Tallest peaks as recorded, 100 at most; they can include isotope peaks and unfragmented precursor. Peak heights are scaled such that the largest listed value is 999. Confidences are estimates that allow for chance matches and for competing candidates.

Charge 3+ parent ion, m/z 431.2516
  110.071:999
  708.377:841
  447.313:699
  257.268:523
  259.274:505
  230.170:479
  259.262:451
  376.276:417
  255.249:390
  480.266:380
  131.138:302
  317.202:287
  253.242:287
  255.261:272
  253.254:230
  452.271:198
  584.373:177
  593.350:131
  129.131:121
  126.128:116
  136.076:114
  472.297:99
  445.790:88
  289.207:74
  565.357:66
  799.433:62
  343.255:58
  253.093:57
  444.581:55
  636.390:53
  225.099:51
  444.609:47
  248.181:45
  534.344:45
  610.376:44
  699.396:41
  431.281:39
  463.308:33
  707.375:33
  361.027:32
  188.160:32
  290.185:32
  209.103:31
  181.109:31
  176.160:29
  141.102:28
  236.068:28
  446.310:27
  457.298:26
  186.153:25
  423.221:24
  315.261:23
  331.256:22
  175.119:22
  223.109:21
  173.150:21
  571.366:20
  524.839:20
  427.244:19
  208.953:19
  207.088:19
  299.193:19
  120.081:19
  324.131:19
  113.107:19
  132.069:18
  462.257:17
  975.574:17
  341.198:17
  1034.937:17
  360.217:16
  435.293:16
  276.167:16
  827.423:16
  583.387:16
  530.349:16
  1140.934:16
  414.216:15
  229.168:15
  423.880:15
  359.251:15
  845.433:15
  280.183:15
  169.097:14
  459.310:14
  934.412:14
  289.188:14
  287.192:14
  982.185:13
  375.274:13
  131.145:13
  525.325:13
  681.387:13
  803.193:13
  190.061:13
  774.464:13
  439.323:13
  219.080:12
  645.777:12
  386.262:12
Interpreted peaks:
y1 376.276
y2 447.313
y3 584.373
y4 699.396
b1 317.202
b2 480.266
b3 593.350
b4 708.377
b5 845.433
b5^2 423.221
y1-NH3 359.251
y4-H2O 681.387
y4-H2O^2 341.198
b2-H2O 462.257
b5-H2O 827.423
b5-H2O^2 414.216
a1 289.207
a2 452.271
a3 565.357
internal HA-CO 181.109
internal HA 209.103
internal DH-CO 225.099
internal DH 253.093
internal DHA 324.131
imm(H) 110.071
imm(Y) 136.076
cleaved tag 230.170
reporter ion 126.128
reporter ion 129.131
reporter ion 131.138
reporter ion 131.145
Top candidate: (tmt)-SYLDHAK(tmt)
Certainty: confident, 99%
Mods: a TMT 6/10/11-plex tag on the N-terminus and a TMT 6/10/11-plex tag on K7 | Elemental formula: C53[13C]8H96N12[15N]2O16 | Precursor mass error: -0.6 ppm | Share of listed intensity explained: 57% | Backbone bonds with an ion: 6 of 6 | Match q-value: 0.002 | Species: Mytilus galloprovincialis | Residues the ladder does not order: none

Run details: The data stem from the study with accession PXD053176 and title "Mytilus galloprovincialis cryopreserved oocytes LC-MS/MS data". Taxonomy: Mytilus galloprovincialis. Recorded for this sample: material: oocytes; multiplexed conditions: seawater control, DMSO 1.5 M, ethylene glycol 1.5 M, each cryoprotectant with flash freezing or monitored slow freezing; fraction: 4. Enzymatic digestion was performed using trypsin. Instrument used: LTQ Orbitrap Elite.